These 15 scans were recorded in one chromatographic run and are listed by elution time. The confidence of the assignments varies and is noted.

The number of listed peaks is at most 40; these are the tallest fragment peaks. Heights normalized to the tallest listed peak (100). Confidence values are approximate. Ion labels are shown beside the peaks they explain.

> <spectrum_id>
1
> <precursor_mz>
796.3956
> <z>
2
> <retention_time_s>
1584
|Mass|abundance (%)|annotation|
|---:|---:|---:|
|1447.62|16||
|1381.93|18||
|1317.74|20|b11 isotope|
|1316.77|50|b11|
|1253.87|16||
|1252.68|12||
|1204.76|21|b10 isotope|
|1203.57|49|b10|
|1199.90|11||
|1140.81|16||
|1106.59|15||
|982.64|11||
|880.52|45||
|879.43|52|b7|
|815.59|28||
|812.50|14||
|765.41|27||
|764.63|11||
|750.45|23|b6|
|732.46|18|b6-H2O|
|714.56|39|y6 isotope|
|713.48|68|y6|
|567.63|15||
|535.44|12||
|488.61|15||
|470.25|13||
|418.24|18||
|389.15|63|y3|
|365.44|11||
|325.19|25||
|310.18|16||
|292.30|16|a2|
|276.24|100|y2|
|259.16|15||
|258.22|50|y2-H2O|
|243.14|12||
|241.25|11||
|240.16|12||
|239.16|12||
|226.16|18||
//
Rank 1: RYGPM[+15.9949]EEPQVIEK
ID confidence: 90%

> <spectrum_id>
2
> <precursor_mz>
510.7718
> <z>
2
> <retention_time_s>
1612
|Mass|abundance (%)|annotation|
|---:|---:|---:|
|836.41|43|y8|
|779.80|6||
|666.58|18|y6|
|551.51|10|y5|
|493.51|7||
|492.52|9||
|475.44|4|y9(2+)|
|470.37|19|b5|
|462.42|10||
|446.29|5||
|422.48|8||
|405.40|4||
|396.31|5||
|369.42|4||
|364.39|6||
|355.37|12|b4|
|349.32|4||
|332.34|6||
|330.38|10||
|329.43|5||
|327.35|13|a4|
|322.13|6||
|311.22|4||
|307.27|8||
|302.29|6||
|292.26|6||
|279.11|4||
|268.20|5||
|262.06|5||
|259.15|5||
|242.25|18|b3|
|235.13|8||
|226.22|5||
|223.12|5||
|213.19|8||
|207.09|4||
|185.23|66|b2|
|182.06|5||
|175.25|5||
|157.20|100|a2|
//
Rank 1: AIGIDPGYSK
ID confidence: 75%

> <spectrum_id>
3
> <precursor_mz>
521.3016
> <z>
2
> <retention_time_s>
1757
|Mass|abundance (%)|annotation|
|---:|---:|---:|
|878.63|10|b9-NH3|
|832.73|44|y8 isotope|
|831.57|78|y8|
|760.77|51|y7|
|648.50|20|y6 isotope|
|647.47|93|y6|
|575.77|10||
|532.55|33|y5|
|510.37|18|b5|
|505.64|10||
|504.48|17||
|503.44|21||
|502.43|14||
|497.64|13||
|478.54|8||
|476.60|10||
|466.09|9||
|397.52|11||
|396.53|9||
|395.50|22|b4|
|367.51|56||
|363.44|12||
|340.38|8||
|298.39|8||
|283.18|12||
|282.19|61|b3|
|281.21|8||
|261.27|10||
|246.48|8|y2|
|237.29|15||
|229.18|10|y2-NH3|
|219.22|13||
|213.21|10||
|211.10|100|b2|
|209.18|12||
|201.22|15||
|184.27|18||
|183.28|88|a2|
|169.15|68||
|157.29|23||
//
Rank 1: LPAIDQASVK
ID confidence: 98%

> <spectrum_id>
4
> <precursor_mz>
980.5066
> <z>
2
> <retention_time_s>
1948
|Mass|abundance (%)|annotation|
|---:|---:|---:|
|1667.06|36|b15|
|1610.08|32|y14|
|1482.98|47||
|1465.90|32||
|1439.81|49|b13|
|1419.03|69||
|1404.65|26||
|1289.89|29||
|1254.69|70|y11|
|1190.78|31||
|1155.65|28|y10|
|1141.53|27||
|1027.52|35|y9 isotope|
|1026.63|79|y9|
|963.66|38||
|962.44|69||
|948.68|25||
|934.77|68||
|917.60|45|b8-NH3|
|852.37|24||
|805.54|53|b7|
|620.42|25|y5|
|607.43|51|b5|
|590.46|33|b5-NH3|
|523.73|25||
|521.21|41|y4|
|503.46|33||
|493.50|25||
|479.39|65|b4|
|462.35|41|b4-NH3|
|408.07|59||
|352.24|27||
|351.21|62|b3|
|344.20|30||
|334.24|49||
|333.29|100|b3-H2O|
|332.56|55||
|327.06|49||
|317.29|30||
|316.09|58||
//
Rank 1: NVHKQVVEGGYEVLNM[+15.9949]K
ID confidence: 99%

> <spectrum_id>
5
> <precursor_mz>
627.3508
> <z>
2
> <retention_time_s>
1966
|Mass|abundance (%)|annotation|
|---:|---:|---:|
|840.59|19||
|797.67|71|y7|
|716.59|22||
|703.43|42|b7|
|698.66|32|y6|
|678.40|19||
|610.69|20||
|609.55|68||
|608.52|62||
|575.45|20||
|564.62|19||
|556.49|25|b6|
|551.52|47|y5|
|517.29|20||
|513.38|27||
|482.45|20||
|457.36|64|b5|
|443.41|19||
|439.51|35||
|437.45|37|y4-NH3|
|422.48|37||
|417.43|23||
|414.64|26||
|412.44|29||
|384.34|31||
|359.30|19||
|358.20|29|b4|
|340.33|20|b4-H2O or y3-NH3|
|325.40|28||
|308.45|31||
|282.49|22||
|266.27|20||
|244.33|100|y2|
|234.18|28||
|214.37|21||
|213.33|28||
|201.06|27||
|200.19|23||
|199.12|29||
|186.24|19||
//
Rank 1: ASAQVVM[+15.9949]PPIPK
ID confidence: 90%

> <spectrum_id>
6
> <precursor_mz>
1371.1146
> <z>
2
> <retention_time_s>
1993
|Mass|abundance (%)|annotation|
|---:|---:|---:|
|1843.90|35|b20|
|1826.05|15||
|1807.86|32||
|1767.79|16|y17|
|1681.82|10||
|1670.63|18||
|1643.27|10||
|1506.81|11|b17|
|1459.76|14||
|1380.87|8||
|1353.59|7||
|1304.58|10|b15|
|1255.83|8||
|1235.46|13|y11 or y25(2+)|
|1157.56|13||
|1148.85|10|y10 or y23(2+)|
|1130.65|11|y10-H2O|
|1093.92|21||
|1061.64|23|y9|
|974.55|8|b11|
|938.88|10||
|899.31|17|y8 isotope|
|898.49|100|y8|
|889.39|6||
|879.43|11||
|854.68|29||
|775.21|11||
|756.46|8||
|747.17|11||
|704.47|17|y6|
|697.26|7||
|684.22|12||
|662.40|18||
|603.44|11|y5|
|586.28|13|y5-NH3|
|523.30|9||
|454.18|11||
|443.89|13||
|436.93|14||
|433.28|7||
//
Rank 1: SSPSSSLSPGSGGTDSDSSYPPTPTTER
ID confidence: 90%

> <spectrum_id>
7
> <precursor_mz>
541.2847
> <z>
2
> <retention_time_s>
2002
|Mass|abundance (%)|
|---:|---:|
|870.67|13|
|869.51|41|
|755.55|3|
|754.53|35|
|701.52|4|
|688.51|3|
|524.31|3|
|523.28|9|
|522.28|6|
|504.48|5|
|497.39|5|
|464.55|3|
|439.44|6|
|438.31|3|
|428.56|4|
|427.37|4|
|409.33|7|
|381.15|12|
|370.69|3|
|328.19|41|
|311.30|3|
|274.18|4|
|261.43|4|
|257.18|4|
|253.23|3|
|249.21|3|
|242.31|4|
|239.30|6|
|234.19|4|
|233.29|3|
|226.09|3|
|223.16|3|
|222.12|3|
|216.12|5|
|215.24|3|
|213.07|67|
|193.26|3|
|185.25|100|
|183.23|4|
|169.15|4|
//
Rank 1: no reliable match

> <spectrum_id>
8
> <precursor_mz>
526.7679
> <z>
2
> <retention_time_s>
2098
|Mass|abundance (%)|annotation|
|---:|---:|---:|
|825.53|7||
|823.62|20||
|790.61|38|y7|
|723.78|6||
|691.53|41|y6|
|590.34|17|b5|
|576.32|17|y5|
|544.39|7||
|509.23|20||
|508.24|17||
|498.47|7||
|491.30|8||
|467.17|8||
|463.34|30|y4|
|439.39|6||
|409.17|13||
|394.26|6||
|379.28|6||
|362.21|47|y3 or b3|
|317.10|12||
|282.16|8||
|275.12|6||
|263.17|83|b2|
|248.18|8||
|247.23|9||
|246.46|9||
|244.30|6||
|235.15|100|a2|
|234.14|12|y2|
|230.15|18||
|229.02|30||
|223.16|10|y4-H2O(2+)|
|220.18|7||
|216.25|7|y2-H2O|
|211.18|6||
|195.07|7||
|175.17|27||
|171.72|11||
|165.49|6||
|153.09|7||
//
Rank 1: DFVDLTQSK
ID confidence: 99%

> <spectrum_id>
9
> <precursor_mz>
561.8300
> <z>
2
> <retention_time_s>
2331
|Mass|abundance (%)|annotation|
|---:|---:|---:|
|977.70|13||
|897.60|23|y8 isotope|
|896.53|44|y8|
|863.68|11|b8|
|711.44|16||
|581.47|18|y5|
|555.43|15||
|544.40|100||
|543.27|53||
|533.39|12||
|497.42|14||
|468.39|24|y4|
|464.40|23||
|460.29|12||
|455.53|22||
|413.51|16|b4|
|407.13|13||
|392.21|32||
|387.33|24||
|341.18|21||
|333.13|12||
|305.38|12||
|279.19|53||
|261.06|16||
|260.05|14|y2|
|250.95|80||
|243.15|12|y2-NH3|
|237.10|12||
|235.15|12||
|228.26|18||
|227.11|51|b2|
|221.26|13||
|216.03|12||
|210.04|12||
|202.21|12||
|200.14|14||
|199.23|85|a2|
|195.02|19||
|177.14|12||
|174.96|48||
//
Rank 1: LIGEELAHLK
ID confidence: 95%

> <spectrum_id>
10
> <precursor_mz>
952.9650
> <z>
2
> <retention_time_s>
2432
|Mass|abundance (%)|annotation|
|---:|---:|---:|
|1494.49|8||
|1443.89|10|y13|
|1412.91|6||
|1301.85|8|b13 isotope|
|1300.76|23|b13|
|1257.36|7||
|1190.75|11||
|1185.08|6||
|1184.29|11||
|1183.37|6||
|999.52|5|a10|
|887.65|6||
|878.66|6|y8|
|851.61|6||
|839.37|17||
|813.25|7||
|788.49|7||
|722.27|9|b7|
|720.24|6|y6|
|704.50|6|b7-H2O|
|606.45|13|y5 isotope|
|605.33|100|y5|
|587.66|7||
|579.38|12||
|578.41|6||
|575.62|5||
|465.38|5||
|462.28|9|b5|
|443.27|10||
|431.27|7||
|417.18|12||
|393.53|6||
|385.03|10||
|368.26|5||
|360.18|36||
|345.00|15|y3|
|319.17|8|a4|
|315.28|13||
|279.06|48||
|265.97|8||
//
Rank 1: AGAFDPYPAHSADPYVVK
ID confidence: 90%

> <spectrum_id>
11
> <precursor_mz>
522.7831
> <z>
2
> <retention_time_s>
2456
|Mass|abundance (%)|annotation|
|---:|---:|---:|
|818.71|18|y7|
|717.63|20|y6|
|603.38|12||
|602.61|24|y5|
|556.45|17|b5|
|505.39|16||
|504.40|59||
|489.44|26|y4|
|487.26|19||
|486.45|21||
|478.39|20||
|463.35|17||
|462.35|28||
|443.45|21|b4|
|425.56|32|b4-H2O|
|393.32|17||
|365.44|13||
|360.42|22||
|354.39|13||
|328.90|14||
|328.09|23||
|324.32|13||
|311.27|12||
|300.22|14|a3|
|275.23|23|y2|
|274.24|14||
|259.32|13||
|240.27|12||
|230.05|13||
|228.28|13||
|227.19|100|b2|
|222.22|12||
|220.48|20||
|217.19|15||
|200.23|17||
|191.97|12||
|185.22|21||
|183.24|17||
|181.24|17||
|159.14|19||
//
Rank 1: [+42.0106]-ALTDIDVQK
ID confidence: 95%

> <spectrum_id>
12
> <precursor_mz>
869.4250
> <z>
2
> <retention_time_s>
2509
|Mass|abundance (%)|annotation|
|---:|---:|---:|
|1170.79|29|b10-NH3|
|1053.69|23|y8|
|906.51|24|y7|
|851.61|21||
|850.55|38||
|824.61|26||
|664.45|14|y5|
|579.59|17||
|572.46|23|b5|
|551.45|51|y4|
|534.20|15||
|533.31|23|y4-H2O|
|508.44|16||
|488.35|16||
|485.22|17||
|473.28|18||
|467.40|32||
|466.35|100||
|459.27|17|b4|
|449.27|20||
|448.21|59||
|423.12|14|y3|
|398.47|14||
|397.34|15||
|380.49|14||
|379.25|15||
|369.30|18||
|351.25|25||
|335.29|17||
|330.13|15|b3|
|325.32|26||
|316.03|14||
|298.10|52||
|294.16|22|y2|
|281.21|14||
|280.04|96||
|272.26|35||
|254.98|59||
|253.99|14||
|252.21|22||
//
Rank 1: TEVEILM[+15.9949]NQIQEM[+15.9949]K
ID confidence: 99%

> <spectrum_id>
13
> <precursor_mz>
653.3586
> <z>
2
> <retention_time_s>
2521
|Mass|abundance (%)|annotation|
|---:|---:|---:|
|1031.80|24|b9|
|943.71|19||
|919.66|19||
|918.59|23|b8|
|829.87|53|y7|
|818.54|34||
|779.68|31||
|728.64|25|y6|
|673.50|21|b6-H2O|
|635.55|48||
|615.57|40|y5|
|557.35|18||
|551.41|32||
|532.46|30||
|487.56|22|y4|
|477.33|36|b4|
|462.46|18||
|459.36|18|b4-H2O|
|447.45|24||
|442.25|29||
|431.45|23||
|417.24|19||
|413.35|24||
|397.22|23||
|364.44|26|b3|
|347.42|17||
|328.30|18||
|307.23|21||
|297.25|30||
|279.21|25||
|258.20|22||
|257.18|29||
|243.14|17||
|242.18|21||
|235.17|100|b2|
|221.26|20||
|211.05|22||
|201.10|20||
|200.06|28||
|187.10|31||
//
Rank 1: SM[+15.9949]EITLQVLQK
ID confidence: 99%

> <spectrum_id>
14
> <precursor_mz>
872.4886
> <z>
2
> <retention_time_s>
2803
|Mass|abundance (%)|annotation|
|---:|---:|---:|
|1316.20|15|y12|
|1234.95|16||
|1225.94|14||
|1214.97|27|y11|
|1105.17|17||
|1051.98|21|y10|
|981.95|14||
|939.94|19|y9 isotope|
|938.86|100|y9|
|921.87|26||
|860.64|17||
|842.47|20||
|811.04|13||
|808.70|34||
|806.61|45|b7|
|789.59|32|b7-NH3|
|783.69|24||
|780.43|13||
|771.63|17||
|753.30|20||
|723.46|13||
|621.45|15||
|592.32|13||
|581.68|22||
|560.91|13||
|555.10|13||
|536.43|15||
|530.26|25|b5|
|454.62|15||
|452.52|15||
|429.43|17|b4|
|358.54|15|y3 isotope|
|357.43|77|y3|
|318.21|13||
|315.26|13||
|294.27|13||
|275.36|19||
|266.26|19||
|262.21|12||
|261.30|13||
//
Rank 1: SQNVTYLPVGQTVPLK
ID confidence: 90%

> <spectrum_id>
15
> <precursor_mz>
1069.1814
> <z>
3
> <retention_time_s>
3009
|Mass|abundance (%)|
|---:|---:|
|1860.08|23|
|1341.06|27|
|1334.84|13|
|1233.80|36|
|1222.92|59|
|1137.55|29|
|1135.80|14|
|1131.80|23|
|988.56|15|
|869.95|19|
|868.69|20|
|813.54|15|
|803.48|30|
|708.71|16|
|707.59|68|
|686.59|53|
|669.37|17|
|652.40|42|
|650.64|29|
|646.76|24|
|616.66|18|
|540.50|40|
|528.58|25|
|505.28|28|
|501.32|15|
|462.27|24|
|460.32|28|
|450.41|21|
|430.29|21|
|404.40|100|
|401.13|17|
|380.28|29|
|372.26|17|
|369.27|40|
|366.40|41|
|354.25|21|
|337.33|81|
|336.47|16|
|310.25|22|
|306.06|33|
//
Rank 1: no reliable match

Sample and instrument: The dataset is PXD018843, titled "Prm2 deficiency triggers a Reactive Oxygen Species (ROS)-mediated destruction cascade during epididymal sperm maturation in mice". The sample originates from Mus musculus. The study asks how loss of protamine 2 causes secondary sperm defects in mice. Epididymal sperm proteomes of Prm2-deficient, heterozygous and wild-type males were compared by label-free quantitative proteomics. The enzyme used for digestion was trypsin. The instrument was LTQ Orbitrap Elite, and the fragmentation method was CID. Expect fragment mass errors of up to 0.5 m/z.